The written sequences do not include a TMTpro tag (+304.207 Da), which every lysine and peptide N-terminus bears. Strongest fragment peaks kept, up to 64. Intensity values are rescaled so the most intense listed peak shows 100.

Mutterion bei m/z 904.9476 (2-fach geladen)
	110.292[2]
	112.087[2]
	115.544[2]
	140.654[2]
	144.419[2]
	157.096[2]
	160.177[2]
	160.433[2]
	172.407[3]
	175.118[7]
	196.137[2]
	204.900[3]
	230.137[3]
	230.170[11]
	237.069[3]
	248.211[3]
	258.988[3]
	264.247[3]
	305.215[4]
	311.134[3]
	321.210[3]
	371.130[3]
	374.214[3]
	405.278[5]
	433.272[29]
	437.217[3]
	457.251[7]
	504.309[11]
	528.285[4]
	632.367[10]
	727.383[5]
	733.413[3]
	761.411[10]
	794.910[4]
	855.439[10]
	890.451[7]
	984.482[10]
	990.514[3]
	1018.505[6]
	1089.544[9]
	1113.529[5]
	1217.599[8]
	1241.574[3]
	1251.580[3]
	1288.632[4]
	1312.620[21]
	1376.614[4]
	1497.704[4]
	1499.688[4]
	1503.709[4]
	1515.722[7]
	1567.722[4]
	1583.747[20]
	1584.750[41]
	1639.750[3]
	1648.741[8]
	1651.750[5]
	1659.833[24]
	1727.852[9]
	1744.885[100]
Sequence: QAQEEQAQAM(ox)QAR, very high, 99%
Modifications: oxidation on M10; Chemical formula: C66[13C]7H122N22[15N]2O27S; Monoisotopic mass: 1807.8808 Da; Precursor error: -0.1 ppm; Share of listed intensity explained: 38%; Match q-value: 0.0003; Taxon: Mus musculus; Precursor neutral mass: 1807.881 Da; Residues whose order the peaks leave open: Q11-A12
Fragment matches: 112.087 = Imm-R-NH3, 175.118 = y1, 305.215 = tag ion, 374.214 = y3, 405.278 = a1, 433.272 = b1, 457.251 = y4-CH4SO, 504.309 = b2, 528.285 = y5-CH4SO, 632.367 = b3, 727.383 = y7-CH4SO, 733.413 = a4, 761.411 = b4, 855.439 = y8-CH4SO, 890.451 = b5, 984.482 = y9-CH4SO, 990.514 = a6, 1018.505 = b6, 1089.544 = b7, 1113.529 = y10-CH4SO, 1217.599 = b8, 1288.632 = b9, 1312.620 = y12-CH4SO, 1376.614 = y12

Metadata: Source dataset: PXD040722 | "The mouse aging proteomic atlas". Sample: Mus musculus. Sample conditions: strain: C57BL/6J; genotype: wild type; mixed in run: ages 6, 15, 24 and 30 months. Protein digestion was performed with trypsin. Which instrument? Orbitrap Fusion Lumos.